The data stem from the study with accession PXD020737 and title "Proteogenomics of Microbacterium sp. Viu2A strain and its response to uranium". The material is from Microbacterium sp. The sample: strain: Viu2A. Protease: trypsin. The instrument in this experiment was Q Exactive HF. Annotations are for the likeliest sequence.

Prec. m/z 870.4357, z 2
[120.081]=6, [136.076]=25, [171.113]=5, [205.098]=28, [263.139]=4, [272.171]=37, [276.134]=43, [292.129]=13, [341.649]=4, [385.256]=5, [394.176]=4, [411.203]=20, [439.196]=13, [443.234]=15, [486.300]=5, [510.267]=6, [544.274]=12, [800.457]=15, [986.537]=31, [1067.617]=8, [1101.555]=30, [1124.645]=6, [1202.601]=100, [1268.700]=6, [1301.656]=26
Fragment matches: {"F immonium": 120.081, "Y immonium": 136.076, "b2": 205.098, "YV internal": 263.139, "y2": 272.171, "b3": 276.134, "GAY internal": 292.129, "y3": 385.256, "a4": 411.203, "b4": 439.196, "y4": 486.300, "y7": 800.457, "y9": 986.537, "y10": 1101.555, "y11": 1202.601, "y12": 1301.656}
Interpretation: FGAYVTDGETNVTIPR - firm
Modified residues: none; Calculated monoisotopic mass: 1738.8526 Da; Precursor mass error: +2.4 ppm; Matched intensity: 86%; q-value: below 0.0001; Observed mass: 1738.857 Da